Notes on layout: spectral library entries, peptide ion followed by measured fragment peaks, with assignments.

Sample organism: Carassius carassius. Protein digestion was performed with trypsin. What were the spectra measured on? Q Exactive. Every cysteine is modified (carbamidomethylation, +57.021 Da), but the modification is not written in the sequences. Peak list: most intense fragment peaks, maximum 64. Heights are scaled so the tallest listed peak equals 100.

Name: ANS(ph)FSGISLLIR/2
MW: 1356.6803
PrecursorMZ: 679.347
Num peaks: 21
162.589 16
162.603 5
175.119 9 y1
180.471 6
186.089 8 b2
221.183 7
228.177 7
246.540 8
255.110 10 b3-H3PO4
374.187 9
490.201 14
546.894 14
601.402 54 y5
650.336 24
743.667 12
771.509 75 y7
858.539 100 y8
940.479 14
1005.603 44 y9
1074.631 69 y10-H3PO4
1361.531 20
Match confidence: 99%

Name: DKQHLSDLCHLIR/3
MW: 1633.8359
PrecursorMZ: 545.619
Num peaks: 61
155.082 4
158.092 3 y1-NH3
162.284 3
162.331 4
162.345 3
162.383 2
173.129 6
175.119 26 y1
183.149 7
185.164 5
186.341 2
200.103 26
209.092 5
213.160 3
223.155 5
226.118 7 b2-H2O
244.128 5 b2
248.114 3
249.098 7
251.150 13
268.167 5
270.178 2
285.193 12
286.740 3
288.202 5 y2
301.140 5
313.186 24
349.691 4 y5^2
381.119 4
392.172 5
401.287 16 y3
401.581 4
406.233 19 y6^2
413.264 5
418.654 7
430.724 4
491.241 15 b4-H2O
506.007 3
507.266 7 y8^2
509.246 5 b4
536.296 5
538.345 49 y4
540.273 4
562.277 17
620.359 7
649.348 20
663.323 100
687.856 6 y11-NH3^2
698.377 29 y5
749.390 8
776.410 57
811.462 10 y6
832.414 7
877.451 9
1013.518 43 y8
1089.602 38
1092.613 7
1126.598 21 y9
1263.664 37 y10
1439.191 8
1634.835 64 parent
Match confidence: 99%